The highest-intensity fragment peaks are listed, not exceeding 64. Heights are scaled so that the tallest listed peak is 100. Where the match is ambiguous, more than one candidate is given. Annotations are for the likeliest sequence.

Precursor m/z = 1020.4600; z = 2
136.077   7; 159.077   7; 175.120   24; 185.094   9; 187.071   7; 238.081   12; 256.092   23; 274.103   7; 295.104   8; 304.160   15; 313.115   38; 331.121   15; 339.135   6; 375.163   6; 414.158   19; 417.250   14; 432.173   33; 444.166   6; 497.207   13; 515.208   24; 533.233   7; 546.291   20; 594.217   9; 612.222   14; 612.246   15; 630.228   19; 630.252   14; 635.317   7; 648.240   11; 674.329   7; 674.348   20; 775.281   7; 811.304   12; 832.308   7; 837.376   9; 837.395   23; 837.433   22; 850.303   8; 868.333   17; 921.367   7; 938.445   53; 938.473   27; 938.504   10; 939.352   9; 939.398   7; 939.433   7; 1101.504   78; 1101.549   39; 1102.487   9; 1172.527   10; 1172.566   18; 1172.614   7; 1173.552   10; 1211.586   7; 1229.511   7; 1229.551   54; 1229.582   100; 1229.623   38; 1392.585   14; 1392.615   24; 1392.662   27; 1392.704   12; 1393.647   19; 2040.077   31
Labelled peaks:
y1 +R: 175.120
y2 +E: 304.160
y3 +L: 417.250
y4 +E: 546.291
y5 +Q: 674.348
y6 +Y: 837.395
y7 +T: 938.445
y8 +Y: 1101.504
y9 +A: 1172.566
y10 +G: 1229.582
y11 +Y: 1392.662
b2 +[+42.0106]-GS: 187.071
b3 +S: 274.103
b4 +G: 331.121
b5 +T: 432.173
b7 +TD: 648.240
b8 +Y: 811.304
b9 +G: 868.333
b10 +A: 939.352
y10-H2O: 1211.586
b3-H2O: 256.092
b4-H2O: 313.115
b5-H2O: 414.158
b6-H2O: 515.208
b7-H2O: 630.228
b10-H2O: 921.367
a2: 159.077
imm. Y: 136.077
Candidate: [+42.0106]-GSSGTTDYGAYTYQELER (confident, 99%)
Mods: acetylation on the N-terminus; Calculated mass: 2038.8756 Da; Precursor mass error: +14.6 ppm; Cleavages seen: 15 of 17; Protein match: NAD-dependent epimerase/dehydratase domain-containing protein (Ahy_A06g027525, A0A445CNY6); Organism: Arachis hypogaea; Observed mass: 2038.905 Da; Stretches of unproven order: G1-S2, T6-D7

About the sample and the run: The sample was obtained from Arachis hypogaea. Experimental condition: run type: fraction series; material: shell; extract: high-pH reversed-phase peptide fraction; itraq channels: mixed treatment conditions. Protease for the digest: trypsin. The instrument in this experiment was TripleTOF 5600.